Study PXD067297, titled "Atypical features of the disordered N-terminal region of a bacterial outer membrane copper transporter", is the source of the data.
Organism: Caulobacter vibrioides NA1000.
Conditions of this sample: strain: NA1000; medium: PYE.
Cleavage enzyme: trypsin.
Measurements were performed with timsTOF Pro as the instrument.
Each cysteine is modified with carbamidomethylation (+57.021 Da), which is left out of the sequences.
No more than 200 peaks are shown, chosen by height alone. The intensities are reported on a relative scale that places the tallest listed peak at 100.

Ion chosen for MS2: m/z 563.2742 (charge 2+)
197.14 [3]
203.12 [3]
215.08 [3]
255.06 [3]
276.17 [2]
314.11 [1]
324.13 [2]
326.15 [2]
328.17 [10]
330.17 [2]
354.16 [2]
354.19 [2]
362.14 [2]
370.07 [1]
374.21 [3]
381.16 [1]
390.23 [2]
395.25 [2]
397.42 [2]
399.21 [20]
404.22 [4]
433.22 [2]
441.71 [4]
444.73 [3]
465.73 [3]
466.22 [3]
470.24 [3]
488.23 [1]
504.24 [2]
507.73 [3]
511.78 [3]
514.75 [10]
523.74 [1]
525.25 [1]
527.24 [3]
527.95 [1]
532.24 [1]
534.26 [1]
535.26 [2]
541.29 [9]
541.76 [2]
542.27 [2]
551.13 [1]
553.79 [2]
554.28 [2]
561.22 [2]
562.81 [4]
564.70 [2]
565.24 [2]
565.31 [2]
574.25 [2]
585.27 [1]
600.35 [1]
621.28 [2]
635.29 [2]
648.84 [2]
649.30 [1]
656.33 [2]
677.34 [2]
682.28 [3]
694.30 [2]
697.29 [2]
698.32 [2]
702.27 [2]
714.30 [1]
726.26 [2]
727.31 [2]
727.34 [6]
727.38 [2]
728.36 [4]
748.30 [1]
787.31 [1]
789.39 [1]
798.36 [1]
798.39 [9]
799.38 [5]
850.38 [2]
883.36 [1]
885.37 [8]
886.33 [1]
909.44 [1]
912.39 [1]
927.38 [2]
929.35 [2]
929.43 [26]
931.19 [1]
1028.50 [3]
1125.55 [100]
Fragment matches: 276.17 is y2, 324.13 is internal-ADH, 328.17 is b3, 330.17 is y3-NH3, 399.21 is b4, 404.22 is y4, 470.24 is b5, 514.75 is y10^2, 541.29 is y5, 554.28 is parent-H2O^2, 585.27 is b6, 727.34 is y7, 798.39 is y8, 799.38 is y8 iso1, 850.38 is b9, 912.39 is y9-NH3, 929.43 is y9, 1028.50 is y10, 1125.55 is parent
Assignment: PVMAADHGATR (confident)
Modifications: none; Chemical formula: C46H76N16O15S; Monoisotopic mass: 1124.5397 Da; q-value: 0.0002